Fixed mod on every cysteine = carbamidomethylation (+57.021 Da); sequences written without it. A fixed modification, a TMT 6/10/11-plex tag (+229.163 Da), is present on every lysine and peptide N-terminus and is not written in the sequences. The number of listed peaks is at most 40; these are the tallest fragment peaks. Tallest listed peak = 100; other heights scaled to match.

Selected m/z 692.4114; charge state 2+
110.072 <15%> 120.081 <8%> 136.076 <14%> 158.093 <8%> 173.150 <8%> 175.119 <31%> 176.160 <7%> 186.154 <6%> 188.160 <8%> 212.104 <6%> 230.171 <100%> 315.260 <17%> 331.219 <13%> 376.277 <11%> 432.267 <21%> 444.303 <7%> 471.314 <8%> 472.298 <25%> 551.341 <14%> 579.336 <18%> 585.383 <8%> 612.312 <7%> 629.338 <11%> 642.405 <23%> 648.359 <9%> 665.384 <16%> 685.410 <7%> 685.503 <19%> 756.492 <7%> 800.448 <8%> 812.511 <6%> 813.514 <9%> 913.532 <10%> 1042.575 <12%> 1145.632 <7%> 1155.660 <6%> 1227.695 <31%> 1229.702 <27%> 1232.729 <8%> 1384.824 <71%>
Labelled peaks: 175.119 -> y1 +R | 629.338 -> y7 | 472.298 -> b2 +LE | 585.383 -> b3 +L | 642.405 -> b4 +G | 812.511 -> b6 +IG | 158.093 -> y1-17 | 612.312 -> y7-17 | 315.260 -> a1 | 444.303 -> a2 | 212.104 -> GPG internal | 230.171 -> tag ion
Suggested sequence: LELGIGPGAATR, 0.99
Elemental formula: C58[13C]4H107N16[15N]O18; Precursor error: -0.1 ppm; Explained intensity: 39%; Cleavages seen: 6 of 11; Protein: Agrin (AGRN, O00468); Position in protein: 1530-1541; Neutral mass: 1382.808 Da; Order not fixed by the main ion series: L1-E2, P7-T11

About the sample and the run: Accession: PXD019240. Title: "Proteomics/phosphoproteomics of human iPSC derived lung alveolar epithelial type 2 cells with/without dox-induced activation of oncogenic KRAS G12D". Organism of origin: Homo sapiens. Sample details: strain: iPSC line with NKX2-1 GFP and SFTPC tdTomato reporters; material: iPSC-derived alveolar epithelial type 2 cells; genotype: doxycycline-inducible KRAS G12D in AAVS1; extract: whole proteome; tmt mix: doxycycline vs vehicle. Proteins were digested with trypsin. Measured on Q Exactive HF-X. The peak lists were processed by MaxQuant, which moves fragments of known charge to their 1+ m/z.